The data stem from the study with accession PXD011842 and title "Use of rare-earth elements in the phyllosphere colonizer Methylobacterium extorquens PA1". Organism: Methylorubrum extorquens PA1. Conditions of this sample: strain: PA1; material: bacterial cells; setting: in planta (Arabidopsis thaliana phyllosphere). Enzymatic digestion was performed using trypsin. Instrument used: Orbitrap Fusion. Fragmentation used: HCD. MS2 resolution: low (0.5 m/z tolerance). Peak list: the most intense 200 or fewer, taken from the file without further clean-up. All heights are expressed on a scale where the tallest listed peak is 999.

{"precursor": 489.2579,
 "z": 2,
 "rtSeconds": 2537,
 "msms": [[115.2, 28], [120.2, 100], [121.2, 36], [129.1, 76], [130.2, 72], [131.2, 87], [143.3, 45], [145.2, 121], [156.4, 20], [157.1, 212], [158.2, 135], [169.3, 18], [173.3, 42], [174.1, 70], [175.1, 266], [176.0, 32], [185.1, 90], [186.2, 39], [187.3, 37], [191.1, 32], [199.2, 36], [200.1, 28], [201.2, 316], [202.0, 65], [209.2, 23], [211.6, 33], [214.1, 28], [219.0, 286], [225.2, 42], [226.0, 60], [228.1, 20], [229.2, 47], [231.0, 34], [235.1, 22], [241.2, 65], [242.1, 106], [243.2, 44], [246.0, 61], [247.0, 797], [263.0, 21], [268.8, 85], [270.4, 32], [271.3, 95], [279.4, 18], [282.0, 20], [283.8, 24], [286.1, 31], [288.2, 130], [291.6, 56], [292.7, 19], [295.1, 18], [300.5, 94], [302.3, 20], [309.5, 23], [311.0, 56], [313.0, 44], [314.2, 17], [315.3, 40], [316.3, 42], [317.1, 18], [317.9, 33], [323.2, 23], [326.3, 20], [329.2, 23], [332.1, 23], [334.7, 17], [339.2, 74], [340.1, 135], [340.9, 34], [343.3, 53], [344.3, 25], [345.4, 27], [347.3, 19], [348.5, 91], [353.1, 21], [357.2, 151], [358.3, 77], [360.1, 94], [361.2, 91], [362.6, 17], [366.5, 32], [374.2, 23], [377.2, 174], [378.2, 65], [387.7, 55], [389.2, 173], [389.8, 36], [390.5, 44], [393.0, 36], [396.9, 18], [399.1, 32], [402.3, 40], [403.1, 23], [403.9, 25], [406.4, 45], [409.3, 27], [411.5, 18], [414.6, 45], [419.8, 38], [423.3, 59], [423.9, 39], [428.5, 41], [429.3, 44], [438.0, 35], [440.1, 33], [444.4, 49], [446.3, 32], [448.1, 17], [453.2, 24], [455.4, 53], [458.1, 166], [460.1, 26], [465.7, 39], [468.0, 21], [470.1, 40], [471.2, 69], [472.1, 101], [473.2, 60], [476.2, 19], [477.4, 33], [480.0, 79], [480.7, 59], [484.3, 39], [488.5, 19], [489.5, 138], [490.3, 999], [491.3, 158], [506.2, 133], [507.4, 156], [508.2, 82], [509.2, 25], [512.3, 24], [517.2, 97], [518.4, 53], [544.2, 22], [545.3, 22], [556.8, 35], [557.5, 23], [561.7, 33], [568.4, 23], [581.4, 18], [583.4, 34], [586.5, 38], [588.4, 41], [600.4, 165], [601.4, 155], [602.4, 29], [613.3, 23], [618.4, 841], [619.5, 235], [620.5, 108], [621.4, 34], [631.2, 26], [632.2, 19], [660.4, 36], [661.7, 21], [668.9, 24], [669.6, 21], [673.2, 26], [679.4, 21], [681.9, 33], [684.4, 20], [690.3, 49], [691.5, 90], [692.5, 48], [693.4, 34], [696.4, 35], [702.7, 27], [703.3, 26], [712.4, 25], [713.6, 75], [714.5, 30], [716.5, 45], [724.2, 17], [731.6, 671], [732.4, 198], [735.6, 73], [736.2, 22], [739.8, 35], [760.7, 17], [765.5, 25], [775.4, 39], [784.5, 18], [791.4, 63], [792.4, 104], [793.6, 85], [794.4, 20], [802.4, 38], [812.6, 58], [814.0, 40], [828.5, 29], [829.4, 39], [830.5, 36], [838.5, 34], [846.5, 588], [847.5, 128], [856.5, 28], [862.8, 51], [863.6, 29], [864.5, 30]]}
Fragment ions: 175.1 = y(1) +R; 288.2 = y(2) +I; 389.2 = y(3) +T; 618.4 = y(5) +QT; 731.6 = y(6) +L; 846.5 = y(7) +D; 247.0 = b(2) +MD; 360.1 = b(3) +L; 690.3 = b(6) +QTT; 157.1 = y(1)-H2O; 600.4 = y(5)-H2O; 471.2 = b(4)-NH3; 219.0 = a(2); 619.5 = y(5) 13C; 732.4 = y(6) 13C; 847.5 = y(7) 13C
Proposed sequence: MDLQTTIR (0.99)
Modified residues: none; Elemental formula: C40H72N12O14S; Monoisotopic mass: 976.5012 Da; Precursor mass error: +0.1 ppm; Explained intensity: 33%; Backbone bonds with an ion: 6 of 7; Measured neutral mass: 976.501 Da